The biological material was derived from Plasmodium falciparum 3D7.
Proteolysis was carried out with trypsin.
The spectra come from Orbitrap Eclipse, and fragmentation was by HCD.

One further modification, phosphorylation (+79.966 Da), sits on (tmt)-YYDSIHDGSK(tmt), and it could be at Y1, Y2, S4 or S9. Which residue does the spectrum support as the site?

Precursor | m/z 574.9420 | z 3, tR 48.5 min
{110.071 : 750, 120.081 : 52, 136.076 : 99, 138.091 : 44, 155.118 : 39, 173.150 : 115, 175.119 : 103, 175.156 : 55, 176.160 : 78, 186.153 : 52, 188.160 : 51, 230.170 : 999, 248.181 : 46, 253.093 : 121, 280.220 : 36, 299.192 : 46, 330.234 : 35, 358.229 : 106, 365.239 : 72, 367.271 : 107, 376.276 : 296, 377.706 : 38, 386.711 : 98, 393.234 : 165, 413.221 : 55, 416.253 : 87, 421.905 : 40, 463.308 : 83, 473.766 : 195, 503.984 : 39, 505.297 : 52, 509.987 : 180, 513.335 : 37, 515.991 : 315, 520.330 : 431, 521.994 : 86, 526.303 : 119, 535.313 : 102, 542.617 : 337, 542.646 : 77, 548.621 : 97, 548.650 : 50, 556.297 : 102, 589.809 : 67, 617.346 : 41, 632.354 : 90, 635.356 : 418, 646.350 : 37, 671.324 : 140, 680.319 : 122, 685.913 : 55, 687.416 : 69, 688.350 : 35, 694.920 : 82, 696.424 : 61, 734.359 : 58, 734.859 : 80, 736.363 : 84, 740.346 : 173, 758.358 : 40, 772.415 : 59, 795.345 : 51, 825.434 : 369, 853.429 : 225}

Supporting ion data: b2 at 556.297 and b3 at 671.324. Fit: S4, not Y2. A fit to b1 at 393.234, b2 at 556.297 and b3 at 671.324 is obtained with S4 and not with Y1. Checked against y5^2 at 386.711, y3 at 520.330 and y4 at 635.356: S4 fits, no fit for S9. S4 is the modified position, so the peptide reads (tmt)-YYDS(ph)IHDGSK(tmt).

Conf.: 99%
Ion assignments:
ion	m/z
y1	376.276
y2	463.308
y3	520.330
y4	635.356
y5	772.415
y5^2	386.711
b1	393.234
b2	556.297
b3	671.324
y4-18	617.346
y5-18^2	377.706
b4-98	740.346
b5-98	853.429
a1	365.239
Imm-H	110.071
Imm-Y	136.076
cleaved tag	230.170